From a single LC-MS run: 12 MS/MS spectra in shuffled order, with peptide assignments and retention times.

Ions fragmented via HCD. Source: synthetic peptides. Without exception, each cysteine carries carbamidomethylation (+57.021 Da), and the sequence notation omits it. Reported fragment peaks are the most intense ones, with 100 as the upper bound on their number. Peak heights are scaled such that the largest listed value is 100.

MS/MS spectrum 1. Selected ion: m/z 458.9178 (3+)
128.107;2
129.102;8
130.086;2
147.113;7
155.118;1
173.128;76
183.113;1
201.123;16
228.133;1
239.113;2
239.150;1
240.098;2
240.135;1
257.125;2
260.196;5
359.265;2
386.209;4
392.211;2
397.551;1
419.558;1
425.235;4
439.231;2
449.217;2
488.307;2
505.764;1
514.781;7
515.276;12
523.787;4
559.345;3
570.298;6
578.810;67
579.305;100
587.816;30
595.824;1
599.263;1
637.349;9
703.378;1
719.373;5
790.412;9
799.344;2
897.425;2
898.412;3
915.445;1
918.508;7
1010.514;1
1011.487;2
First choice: TVQQKACAEVIK
Confidence: almost certain, 99%
Ions assigned:
147.113 y1
260.196 y2
359.265 y3
488.307 y4
559.345 y5
719.373 y6
790.412 y7
918.508 y8
523.787 y9²⁺
587.816 y10²⁺
392.211 y10³⁺
637.349 y11²⁺
425.235 y11³⁺
201.123 b2
129.102 y1-H2O
130.086 y1-NH3
514.781 y9-H2O²⁺
515.276 y9-NH3²⁺
578.810 y10-H2O²⁺
579.305 y10-NH3²⁺
183.113 b2-H2O
439.231 b4-H2O
173.128 a2
228.133 VQ internal
257.125 QQ internal
RT (min): 18.7

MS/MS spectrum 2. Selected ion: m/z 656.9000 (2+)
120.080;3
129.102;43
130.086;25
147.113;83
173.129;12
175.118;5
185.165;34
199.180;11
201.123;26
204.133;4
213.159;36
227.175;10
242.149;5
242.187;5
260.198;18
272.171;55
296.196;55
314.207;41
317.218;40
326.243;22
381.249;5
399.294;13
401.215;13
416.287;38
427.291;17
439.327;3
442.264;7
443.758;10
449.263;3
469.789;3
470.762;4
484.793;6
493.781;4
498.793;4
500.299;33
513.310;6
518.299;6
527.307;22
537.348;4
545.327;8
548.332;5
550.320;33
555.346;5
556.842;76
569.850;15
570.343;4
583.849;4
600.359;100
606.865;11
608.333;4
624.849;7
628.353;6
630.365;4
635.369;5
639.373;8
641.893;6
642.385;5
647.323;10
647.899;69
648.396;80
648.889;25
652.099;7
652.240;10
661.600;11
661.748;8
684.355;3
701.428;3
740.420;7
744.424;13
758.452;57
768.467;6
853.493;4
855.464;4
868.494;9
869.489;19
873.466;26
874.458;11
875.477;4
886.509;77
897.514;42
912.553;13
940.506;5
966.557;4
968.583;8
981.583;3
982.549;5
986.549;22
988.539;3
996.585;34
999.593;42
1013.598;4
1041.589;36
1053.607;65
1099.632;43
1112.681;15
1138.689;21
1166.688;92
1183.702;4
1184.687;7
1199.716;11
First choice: ISLLQGREVGIK
Confidence: almost certain, 99%
Ions assigned:
147.113 y1
260.198 y2
317.218 y3
416.287 y4
545.327 y5
701.428 y6
758.452 y7
886.509 y8
443.758 y8²⁺
999.593 y9
500.299 y9²⁺
1112.681 y10
556.842 y10²⁺
1199.716 y11
600.359 y11²⁺
201.123 b2
314.207 b3
427.291 b4
555.346 b5
768.467 b7
897.514 b8
449.263 b8²⁺
996.585 b9
498.793 b9²⁺
1053.607 b10
527.307 b10²⁺
1166.688 b11
583.849 b11²⁺
129.102 y1-H2O
130.086 y1-NH3
242.187 y2-H2O
868.494 y8-H2O
869.489 y8-NH3
981.583 y9-H2O
548.332 y10-NH3²⁺
296.196 b3-H2O
518.299 b10-H2O²⁺
173.129 a2
399.294 a4
968.583 a9
1138.689 a11
647.899 p-H2O²⁺
199.180 LL-CO internal
227.175 LL internal
242.149 LQ internal
442.264 SLLQ internal
648.396 p-H2O²⁺ isotope
RT (min): 33.7

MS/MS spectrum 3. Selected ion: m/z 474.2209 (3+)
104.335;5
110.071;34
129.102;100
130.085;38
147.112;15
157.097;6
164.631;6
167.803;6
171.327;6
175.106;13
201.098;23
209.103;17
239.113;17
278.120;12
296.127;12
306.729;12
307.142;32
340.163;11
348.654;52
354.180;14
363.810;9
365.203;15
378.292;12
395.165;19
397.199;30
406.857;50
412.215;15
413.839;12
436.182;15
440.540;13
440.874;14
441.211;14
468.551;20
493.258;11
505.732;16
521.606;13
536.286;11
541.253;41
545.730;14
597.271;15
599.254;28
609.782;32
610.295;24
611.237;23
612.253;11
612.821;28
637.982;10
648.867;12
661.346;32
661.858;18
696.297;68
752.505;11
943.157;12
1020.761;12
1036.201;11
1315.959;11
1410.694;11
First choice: TTHAGEKPYECK
Confidence: almost certain, 99%
Ions assigned:
147.112 y1
307.142 y2
436.182 y3
599.254 y4
696.297 y5
348.654 y5²⁺
505.732 y8²⁺
541.253 y9²⁺
609.782 y10²⁺
406.857 y10³⁺
440.540 y11³⁺
340.163 b3
597.271 b6
129.102 y1-H2O
130.085 y1-NH3
354.180 b7-H2O²⁺
175.106 a2
468.551 p-NH3³⁺
395.165 HAGE internal
110.071 imm(H)
440.874 y11³⁺ isotope
441.211 y11³⁺ 2nd isotope
RT (min): 10.9

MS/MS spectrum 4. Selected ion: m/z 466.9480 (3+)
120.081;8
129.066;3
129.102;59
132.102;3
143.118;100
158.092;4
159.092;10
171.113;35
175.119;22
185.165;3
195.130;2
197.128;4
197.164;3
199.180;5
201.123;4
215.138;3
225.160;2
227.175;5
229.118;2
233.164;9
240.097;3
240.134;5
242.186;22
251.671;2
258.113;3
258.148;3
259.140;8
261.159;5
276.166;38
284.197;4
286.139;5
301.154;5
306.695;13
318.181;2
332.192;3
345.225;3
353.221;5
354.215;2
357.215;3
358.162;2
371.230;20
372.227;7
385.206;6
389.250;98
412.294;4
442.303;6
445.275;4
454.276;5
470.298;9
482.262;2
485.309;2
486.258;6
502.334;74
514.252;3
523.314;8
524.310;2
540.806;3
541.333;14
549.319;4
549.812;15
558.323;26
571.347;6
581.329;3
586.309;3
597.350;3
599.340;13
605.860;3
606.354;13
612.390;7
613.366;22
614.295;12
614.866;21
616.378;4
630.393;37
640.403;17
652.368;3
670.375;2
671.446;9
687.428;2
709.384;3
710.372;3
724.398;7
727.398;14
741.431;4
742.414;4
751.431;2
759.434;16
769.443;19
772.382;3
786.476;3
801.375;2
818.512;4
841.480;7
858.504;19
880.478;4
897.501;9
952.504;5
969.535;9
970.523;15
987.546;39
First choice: AVLKEVEQLLTR
Confidence: almost certain, 99%
Ions assigned:
175.119 y1
276.166 y2
389.250 y3
195.130 y3²⁺
502.334 y4
251.671 y4²⁺
630.393 y5
759.434 y6
858.504 y7
987.546 y8
558.323 y9²⁺
614.866 y10²⁺
171.113 b2
284.197 b3
412.294 b4
541.333 b5
640.403 b6
769.443 b7
897.501 b8
158.092 y1-NH3
259.140 y2-NH3
372.227 y3-NH3
485.309 y4-NH3
613.366 y5-NH3
306.695 y5-H2O²⁺
741.431 y6-H2O
742.414 y6-NH3
841.480 y7-NH3
969.535 y8-H2O
970.523 y8-NH3
549.319 y9-H2O²⁺
549.812 y9-NH3²⁺
605.860 y10-H2O²⁺
606.354 y10-NH3²⁺
524.310 b5-NH3
751.431 b7-H2O
880.478 b8-NH3
143.118 a2
197.128 LT-H2O internal
199.180 LL-CO internal
201.123 EV-CO internal
215.138 LT internal
227.175 LL internal
229.118 EV internal
242.186 LK internal
353.221 LKE-H2O internal
357.215 KEV internal
358.162 EVE internal
371.230 LKE internal
470.298 VLKE internal
486.258 KEVE internal
RT (min): 47.0

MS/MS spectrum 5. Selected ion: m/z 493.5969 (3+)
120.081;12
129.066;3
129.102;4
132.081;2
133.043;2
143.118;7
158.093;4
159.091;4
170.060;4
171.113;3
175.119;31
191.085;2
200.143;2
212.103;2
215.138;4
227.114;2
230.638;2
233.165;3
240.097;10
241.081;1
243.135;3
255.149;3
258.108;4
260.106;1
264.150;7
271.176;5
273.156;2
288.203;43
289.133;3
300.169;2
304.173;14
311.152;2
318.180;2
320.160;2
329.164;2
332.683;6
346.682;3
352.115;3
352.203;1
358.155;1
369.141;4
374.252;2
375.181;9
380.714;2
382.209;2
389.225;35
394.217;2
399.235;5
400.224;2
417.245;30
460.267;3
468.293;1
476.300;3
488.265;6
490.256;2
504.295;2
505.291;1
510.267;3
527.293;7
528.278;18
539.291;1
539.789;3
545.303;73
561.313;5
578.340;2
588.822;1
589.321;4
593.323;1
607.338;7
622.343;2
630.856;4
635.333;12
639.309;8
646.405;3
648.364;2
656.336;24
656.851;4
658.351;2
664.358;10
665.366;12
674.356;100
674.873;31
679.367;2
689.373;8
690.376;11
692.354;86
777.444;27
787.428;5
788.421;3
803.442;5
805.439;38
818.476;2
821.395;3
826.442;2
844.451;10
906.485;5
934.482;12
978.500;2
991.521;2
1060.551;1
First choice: MSRLFGLEQEIR
Confidence: almost certain, 99%
Ions assigned:
175.119 y1
288.203 y2
417.245 y3
545.303 y4
273.156 y4²⁺
787.428 y6
394.217 y6²⁺
844.451 y7
991.521 y8
630.856 y10²⁺
375.181 b3
488.265 b4
635.333 b5
692.354 b6
346.682 b6²⁺
805.439 b7
934.482 b8
158.093 y1-NH3
271.176 y2-NH3
399.235 y3-H2O
527.293 y4-H2O
528.278 y4-NH3
264.150 y4-H2O²⁺
656.336 y5-H2O
329.164 y5-NH3²⁺
826.442 y7-H2O
622.343 y10-NH3²⁺
665.366 y11-H2O²⁺
358.155 b3-NH3
191.085 a2
460.267 a4
607.338 a5
664.358 a6
777.444 a7
906.485 a8
143.118 GL-CO internal
171.113 GL internal
215.138 LE-CO internal
240.097 EQ-H2O internal
243.135 LE internal
258.108 EQ internal
318.180 LFG internal
504.295 SRLF internal
120.081 imm(F)
RT (min): 39.0

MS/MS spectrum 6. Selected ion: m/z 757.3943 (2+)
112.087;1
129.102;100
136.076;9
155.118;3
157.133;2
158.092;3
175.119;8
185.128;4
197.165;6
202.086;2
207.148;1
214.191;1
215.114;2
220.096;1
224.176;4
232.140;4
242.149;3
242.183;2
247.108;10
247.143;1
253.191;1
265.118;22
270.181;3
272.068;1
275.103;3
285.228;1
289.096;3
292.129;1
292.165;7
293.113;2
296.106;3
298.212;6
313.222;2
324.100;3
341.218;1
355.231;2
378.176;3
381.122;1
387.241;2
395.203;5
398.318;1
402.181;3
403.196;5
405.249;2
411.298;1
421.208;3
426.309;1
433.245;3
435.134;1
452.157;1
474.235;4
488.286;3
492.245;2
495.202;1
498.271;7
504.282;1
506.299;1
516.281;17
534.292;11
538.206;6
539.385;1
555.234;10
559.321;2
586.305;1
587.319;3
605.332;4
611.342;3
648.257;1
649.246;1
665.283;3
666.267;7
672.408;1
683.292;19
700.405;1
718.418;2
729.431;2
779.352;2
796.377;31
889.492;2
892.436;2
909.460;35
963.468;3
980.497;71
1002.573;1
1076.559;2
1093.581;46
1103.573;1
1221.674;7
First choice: EYKLALLQCYGR
Confidence: almost certain, 99%
Ions assigned:
175.119 y1
232.140 y2
395.203 y3
555.234 y4
683.292 y5
796.377 y6
909.460 y7
980.497 y8
1093.581 y9
1221.674 y10
611.342 y10²⁺
293.113 b2
421.208 b3
534.292 b4
605.332 b5
718.418 b6
158.092 y1-NH3
215.114 y2-NH3
378.176 y3-NH3
538.206 y4-NH3
666.267 y5-NH3
779.352 y6-NH3
892.436 y7-NH3
963.468 y8-NH3
1076.559 y9-NH3
275.103 b2-H2O
403.196 b3-H2O
516.281 b4-H2O
587.319 b5-H2O
700.405 b6-H2O
265.118 a2
506.299 a4
157.133 LA-CO internal
185.128 LA internal
242.149 LQ internal
289.096 QC internal
292.165 YK internal
296.106 CY-CO internal
298.212 LAL internal
313.222 KLA internal
324.100 CY internal
355.231 LLQ internal
381.122 CYG internal
402.181 LQC internal
405.249 YKL internal
411.298 LALL internal
426.309 KLAL internal
452.157 QCY internal
112.087 imm(R-NH3)
136.076 imm(Y)
RT (min): 38.7

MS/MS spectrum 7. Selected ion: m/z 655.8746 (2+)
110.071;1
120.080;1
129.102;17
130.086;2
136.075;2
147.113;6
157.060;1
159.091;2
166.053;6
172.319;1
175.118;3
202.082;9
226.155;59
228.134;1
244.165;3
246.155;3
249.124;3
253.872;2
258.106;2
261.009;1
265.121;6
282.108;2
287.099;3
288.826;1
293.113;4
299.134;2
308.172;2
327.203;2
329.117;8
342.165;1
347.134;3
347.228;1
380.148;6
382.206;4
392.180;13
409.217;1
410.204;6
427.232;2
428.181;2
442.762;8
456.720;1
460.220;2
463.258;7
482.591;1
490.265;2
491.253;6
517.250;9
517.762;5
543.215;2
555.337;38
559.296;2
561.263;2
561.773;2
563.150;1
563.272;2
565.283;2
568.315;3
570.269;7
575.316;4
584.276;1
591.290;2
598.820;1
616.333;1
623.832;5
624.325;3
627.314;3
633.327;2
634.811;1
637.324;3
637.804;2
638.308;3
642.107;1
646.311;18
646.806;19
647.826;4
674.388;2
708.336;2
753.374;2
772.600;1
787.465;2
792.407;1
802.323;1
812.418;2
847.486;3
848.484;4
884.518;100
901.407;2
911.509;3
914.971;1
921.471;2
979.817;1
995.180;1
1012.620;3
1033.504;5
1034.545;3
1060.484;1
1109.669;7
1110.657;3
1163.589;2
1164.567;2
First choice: SNPKPLVLSEAR
Confidence: almost certain, 99%
Ions assigned:
175.118 y1
246.155 y2
575.316 y5
674.388 y6
787.465 y7
884.518 y8
442.762 y8²⁺
1012.620 y9
1109.669 y10
555.337 y10²⁺
202.082 b2
299.134 b3
427.232 b4
282.108 b3-NH3
409.217 b4-H2O
410.204 b4-NH3
RT (min): 26.1

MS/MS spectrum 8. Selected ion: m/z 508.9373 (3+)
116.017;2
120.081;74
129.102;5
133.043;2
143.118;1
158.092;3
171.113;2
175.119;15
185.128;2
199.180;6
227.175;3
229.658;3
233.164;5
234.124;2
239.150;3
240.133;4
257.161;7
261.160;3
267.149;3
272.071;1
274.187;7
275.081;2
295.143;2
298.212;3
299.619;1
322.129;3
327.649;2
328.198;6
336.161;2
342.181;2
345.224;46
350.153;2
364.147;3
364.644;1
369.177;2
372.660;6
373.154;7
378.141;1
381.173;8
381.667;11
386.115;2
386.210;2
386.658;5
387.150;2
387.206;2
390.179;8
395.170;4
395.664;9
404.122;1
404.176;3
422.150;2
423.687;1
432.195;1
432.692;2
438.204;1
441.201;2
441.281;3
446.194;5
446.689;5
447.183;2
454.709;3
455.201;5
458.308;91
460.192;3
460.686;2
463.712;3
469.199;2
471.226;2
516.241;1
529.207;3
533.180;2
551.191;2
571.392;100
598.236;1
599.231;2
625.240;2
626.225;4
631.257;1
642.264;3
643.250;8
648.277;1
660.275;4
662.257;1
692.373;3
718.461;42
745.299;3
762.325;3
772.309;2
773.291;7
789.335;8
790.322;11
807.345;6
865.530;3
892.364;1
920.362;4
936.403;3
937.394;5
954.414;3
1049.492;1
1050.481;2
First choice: QKECNFFLIAVR
Confidence: almost certain, 99%
Ions assigned:
175.119 y1
274.187 y2
345.224 y3
458.308 y4
229.658 y4²⁺
571.392 y5
718.461 y6
865.530 y7
257.161 b2
660.275 b5
807.345 b6
404.176 b6²⁺
954.414 b7
158.092 y1-NH3
328.198 y3-NH3
441.281 y4-NH3
239.150 b2-H2O
240.133 b2-NH3
120.081 b2-H2O²⁺
369.177 b3-NH3
529.207 b4-NH3
642.264 b5-H2O
643.250 b5-NH3
322.129 b5-NH3²⁺
789.335 b6-H2O
790.322 b6-NH3
395.170 b6-H2O²⁺
395.664 b6-NH3²⁺
936.403 b7-H2O
937.394 b7-NH3
469.199 b7-NH3²⁺
1049.492 b8-H2O
143.118 AV-CO internal
171.113 AV internal
185.128 IA internal
199.180 LI-CO internal
227.175 LI internal
233.164 FL-CO internal
261.160 FL internal
267.149 FF-CO internal
275.081 CN internal
295.143 FF internal
298.212 LIA internal
386.115 ECN-H2O internal
404.122 ECN internal
422.150 CNF internal
551.191 ECNF internal
133.043 imm(C(cam))
RT (min): 43.8

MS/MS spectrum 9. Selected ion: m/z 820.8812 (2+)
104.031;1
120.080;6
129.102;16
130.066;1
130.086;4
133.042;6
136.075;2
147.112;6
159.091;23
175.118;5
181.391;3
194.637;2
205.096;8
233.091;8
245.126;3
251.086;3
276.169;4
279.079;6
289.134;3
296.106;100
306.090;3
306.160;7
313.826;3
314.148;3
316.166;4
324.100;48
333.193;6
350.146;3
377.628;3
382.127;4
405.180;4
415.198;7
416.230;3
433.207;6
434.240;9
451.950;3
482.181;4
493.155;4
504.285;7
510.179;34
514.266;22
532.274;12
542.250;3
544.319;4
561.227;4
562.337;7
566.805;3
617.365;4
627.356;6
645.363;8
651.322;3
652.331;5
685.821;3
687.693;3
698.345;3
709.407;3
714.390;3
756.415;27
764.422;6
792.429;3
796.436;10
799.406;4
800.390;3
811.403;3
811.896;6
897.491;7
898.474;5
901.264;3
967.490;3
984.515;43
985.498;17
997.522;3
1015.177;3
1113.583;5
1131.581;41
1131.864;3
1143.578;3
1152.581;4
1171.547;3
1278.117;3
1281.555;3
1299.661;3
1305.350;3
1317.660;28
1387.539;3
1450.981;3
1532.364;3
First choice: CYWFSTSFKTWK
Confidence: almost certain, 99%
Ions assigned:
147.112 y1
333.193 y2
434.240 y3
562.337 y4
709.407 y5
796.436 y6
897.491 y7
984.515 y8
1131.581 y9
1317.660 y10
324.100 b2
510.179 b3
129.102 y1-H2O
130.086 y1-NH3
316.166 y2-NH3
416.230 y3-H2O
544.319 y4-H2O
967.490 y8-NH3
1113.583 y9-H2O
1299.661 y10-H2O
306.090 b2-H2O
133.042 a1
296.106 a2
482.181 a3
276.169 FK internal
120.080 imm(F)
136.075 imm(Y)
159.091 imm(W)
RT (min): 43.7

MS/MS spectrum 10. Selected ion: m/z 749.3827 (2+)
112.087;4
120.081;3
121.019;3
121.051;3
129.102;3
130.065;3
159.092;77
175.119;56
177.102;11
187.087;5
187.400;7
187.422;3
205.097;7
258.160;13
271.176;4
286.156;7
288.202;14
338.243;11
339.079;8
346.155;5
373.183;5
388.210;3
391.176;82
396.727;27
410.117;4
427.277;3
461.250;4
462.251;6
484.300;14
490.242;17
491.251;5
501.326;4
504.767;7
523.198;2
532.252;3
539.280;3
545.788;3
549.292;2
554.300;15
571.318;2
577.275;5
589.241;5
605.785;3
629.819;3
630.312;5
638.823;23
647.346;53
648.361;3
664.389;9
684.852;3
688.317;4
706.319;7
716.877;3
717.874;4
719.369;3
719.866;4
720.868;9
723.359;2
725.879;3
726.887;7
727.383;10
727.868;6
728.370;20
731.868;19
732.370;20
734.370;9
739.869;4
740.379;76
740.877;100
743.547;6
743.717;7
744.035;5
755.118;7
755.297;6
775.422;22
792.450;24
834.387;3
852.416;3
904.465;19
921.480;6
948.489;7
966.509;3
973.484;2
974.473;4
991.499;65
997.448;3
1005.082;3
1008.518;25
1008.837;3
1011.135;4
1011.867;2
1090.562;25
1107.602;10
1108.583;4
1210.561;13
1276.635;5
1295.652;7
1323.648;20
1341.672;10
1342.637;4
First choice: GFWVSEQYGRLR
Confidence: almost certain, 99%
Ions assigned:
175.119 y1
288.202 y2
501.326 y4
664.389 y5
792.450 y6
396.727 y6²⁺
921.480 y7
461.250 y7²⁺
1008.518 y8
504.767 y8²⁺
1107.602 y9
554.300 y9²⁺
647.346 y10²⁺
720.868 y11²⁺
205.097 b2
391.176 b3
490.242 b4
577.275 b5
706.319 b6
834.387 b7
997.448 b8
1210.561 b10
605.785 b10²⁺
1323.648 b11
271.176 y2-NH3
427.277 y3-NH3
484.300 y4-NH3
775.422 y6-NH3
388.210 y6-NH3²⁺
904.465 y7-NH3
991.499 y8-NH3
1090.562 y9-NH3
545.788 y9-NH3²⁺
1276.635 y10-NH3
638.823 y10-NH3²⁺
187.087 b2-H2O
688.317 b6-H2O
177.102 a2
462.251 a4
1295.652 a11
740.379 p-H2O²⁺
740.877 p-NH3²⁺
258.160 WV-CO internal
286.156 WV internal
112.087 imm(R-NH3)
120.081 imm(F)
159.092 imm(W)
RT (min): 36.8

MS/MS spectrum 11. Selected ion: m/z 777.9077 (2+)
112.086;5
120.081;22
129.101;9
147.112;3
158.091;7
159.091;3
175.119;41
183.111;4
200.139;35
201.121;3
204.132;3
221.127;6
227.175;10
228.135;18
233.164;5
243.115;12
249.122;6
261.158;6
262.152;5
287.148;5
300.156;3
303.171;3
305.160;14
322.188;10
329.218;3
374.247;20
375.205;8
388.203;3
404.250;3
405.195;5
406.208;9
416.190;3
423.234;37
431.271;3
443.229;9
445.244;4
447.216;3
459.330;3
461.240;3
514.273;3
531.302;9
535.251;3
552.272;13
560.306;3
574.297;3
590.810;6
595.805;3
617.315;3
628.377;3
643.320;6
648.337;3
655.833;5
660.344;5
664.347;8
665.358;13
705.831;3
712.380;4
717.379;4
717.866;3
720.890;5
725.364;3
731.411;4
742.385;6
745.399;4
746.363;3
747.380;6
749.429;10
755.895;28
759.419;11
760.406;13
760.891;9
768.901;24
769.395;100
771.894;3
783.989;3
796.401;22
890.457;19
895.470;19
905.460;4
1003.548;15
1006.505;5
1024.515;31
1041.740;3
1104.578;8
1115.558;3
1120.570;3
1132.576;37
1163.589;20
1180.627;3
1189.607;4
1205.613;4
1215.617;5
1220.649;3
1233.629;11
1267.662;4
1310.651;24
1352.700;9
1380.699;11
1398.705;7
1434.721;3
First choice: NLFREVMLETFR
Confidence: almost certain, 99%
Ions assigned:
175.119 y1
322.188 y2
423.234 y3
552.272 y4
665.358 y5
796.401 y6
895.470 y7
1024.515 y8
1180.627 y9
590.810 y9²⁺
664.347 y10²⁺
720.890 y11²⁺
228.135 b2
375.205 b3
531.302 b4
660.344 b5
759.419 b6
890.457 b7
1003.548 b8
1132.576 b9
1233.629 b10
617.315 b10²⁺
1380.699 b11
158.091 y1-NH3
305.160 y2-NH3
406.208 y3-NH3
535.251 y4-NH3
648.337 y5-NH3
1006.505 y8-H2O
1163.589 y9-NH3
1310.651 y10-NH3
655.833 y10-NH3²⁺
712.380 y11-NH3²⁺
514.273 b4-NH3
643.320 b5-NH3
742.385 b6-NH3
1115.558 b9-NH3
1215.617 b10-H2O
200.139 a2
1352.700 a11
768.901 p-H2O²⁺
769.395 p-NH3²⁺
221.127 TF-CO internal
233.164 LF-CO internal
249.122 TF internal
261.158 LF internal
112.086 imm(R-NH3)
120.081 imm(F)
RT (min): 50.8

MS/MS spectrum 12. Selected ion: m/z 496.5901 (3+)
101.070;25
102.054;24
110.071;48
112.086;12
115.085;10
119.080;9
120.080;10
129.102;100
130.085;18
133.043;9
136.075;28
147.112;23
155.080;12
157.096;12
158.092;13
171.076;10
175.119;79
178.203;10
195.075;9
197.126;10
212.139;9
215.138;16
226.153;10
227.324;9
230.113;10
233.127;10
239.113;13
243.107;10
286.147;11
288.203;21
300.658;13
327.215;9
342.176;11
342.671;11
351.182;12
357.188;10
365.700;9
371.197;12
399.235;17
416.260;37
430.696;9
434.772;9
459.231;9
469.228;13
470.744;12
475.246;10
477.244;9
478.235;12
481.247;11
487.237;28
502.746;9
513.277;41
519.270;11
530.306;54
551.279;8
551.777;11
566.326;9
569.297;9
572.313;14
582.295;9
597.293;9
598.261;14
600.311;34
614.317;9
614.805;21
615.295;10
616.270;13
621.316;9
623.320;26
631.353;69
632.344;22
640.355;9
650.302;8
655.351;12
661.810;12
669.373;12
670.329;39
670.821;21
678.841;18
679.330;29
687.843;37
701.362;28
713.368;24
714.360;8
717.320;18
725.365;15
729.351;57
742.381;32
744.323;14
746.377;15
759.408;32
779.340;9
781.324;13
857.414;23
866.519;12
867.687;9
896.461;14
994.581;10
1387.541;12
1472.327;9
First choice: IERNSEQTNQLR
Confidence: almost certain, 99%
Ions assigned:
175.119 y1
288.203 y2
416.260 y3
530.306 y4
631.353 y5
759.408 y6
623.320 y10²⁺
687.843 y11²⁺
399.235 b3
513.277 b4
600.311 b5
300.658 b5²⁺
729.351 b6
857.414 b7
158.092 y1-NH3
614.317 y5-NH3
742.381 y6-NH3
614.805 y10-NH3²⁺
678.841 y11-H2O²⁺
679.330 y11-NH3²⁺
582.295 b5-H2O
215.138 a2
572.313 a5
701.362 a6
101.070 imm(Q)
102.054 imm(E)
112.086 imm(R-NH3)
RT (min): 12.8